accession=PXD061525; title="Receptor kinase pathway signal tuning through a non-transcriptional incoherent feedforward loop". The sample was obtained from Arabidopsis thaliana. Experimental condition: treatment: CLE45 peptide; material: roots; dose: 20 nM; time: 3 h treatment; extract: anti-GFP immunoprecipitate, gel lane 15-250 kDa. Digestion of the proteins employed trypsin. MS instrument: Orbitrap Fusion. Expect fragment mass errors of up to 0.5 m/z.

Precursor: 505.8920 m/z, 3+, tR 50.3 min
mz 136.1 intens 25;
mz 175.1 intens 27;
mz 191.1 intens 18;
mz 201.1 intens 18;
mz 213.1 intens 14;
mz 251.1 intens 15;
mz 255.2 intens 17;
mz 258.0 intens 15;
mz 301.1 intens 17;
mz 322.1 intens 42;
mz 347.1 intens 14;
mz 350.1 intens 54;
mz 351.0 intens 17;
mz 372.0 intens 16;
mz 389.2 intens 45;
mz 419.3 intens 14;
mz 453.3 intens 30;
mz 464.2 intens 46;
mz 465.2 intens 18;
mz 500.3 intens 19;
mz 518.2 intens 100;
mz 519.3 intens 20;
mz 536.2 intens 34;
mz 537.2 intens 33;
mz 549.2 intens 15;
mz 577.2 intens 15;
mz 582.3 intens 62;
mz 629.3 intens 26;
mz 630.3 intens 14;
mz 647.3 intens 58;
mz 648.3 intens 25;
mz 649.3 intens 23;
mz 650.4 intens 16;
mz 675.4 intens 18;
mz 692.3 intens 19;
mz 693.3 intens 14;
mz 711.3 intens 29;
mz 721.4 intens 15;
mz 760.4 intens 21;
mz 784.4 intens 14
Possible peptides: {"YWNIDLEEMM(+15.99)R": "fairly high, 90%", "YWNIDLEEM(+15.99)MR": "very low, 10%"}
The doubt is over which residue is modified.
Chemical formula: C66H98N16O21S2
Monoisotopic mass: 1514.6534 Da
Error: +0.5 ppm
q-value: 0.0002
Protein: Small ribosomal subunit protein uS2c (rps2, P56797)
Residues: 5-15
Organism: Arabidopsis thaliana
Order not fixed by the main ion series: Y1-W2
Identified fragments for the first candidate: 175.1 y1 | 322.1 y2 | 453.3 y3 | 582.3 y4 | 711.3 y5 | 350.1 b2 | 464.2 b3 | 577.2 b4 | 692.3 b5 | 347.1 b5^2+ or y5-18^2+ | 136.1 imm Y | 351.0 b2 isotope | 465.2 b3 isotope